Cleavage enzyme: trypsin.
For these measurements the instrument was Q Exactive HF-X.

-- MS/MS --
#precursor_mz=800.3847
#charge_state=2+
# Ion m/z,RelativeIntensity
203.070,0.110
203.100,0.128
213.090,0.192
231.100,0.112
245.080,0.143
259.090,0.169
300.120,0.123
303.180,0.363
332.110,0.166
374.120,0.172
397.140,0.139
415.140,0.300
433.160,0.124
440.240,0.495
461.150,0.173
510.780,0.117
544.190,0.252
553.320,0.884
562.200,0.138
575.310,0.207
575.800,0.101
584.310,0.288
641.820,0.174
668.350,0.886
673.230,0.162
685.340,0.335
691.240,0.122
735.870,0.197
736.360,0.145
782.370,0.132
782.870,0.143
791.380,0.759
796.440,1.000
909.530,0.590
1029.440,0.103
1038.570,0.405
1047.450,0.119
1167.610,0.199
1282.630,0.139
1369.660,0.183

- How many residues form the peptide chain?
  Its length is 13 residues.

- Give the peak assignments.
  y2 +QR at 303.18 | y3 +H at 440.24 | y4 +L at 553.32 | y5 +D at 668.35 | y6 +K at 796.44 | y7 +I at 909.53 | y8 +E at 1038.57 | y9 +E at 1167.61 | y9(2+) at 584.31 | y10 +D at 1282.63 | y10(2+) at 641.82 | y11 +S at 1369.66 | y11(2+) at 685.34 | y12(2+) +T at 735.87 | b2 +ET at 231.10 | b4 +SD at 433.16 | b5 +E at 562.20 | b6 +E at 691.24 | b9 +IKD at 1047.45 | y8-H2O(2+) at 510.78 | y9-H2O(2+) at 575.31 | y9-NH3(2+) at 575.80 | b2-H2O at 213.09 | b3-H2O at 300.12 | b4-H2O at 415.14 | b5-H2O at 544.19 | b6-H2O at 673.23 | b9-H2O at 1029.44 | a2 at 203.10 | p-H2O(2+) at 791.38 | int SDE at 332.11 | int DEE at 374.12 | int SDEE at 461.15

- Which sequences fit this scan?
  ETSDEEIKDLHQR - 0.99

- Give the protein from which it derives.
  Epoxide hydrolase 1 (Ephx1, P07687), residues 54 to 66 (shared; other genes: 1).

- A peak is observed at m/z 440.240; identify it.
  The identity of the m/z 440.240 peak is y3: the last 3 residues (HQR), charge 1+.